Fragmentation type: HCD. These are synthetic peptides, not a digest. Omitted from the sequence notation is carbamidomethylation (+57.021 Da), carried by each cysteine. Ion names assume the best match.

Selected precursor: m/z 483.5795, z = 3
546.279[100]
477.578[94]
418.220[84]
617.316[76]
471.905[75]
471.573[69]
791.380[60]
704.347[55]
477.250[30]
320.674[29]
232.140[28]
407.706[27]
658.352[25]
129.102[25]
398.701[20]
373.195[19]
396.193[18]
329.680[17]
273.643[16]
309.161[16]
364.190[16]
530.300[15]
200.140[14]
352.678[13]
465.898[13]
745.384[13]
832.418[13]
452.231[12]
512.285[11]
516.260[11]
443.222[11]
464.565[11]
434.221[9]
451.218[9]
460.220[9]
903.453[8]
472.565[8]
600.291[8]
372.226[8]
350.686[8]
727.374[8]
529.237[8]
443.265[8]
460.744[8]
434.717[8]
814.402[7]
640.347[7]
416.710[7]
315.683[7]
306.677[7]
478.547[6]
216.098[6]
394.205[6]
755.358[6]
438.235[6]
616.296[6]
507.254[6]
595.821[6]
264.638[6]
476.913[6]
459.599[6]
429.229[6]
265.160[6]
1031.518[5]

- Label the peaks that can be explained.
  200.140,b2
216.098,int. SQ
232.140,y2
273.643,y4++
309.161,y5++
320.674,b7-H2O++
329.680,b7++
352.678,y6++
364.190,b8-H2O++
372.226,b4
373.195,b8++
396.193,y7++
407.706,b9-H2O++
416.710,b9++
418.220,y3
443.222,b10-H2O++
443.265,b5
451.218,y8-H2O++
452.231,b10++
460.220,y8++
477.578,p-H2O+++
507.254,b11-H2O++
512.285,b6-H2O
516.260,b11++
546.279,y4
600.291,y5-NH3
616.296,y12-H2O++
617.316,y5
640.347,b7-H2O
658.352,b7
704.347,y6
727.374,b8-H2O
745.384,b8
791.380,y7
814.402,b9-H2O
832.418,b9
903.453,b10
1031.518,b11

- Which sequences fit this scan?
  AKATASQSSAQWGR, probability 99%